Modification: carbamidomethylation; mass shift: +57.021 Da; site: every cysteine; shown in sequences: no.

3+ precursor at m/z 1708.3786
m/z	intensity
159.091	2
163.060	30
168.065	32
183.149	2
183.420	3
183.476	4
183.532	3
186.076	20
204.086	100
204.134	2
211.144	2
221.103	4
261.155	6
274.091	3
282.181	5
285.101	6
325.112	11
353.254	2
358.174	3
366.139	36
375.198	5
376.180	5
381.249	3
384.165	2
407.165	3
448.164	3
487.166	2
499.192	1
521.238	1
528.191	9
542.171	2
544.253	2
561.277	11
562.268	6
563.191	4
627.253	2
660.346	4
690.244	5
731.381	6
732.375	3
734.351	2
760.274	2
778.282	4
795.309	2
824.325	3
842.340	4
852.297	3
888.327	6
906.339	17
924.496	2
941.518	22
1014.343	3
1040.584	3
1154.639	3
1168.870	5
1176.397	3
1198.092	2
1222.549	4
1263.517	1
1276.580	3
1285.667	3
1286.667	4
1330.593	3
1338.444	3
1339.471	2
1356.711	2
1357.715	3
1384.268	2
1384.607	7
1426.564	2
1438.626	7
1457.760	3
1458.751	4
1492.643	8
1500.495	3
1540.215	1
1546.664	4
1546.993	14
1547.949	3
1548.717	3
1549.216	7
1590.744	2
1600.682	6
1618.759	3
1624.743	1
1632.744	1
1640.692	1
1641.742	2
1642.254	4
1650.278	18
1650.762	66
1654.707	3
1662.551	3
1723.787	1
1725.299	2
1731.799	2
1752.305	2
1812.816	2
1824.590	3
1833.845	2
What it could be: none found
Observed mass: 5122.114 Da

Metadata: Digested with trypsin. Fragmentation was done with HCD.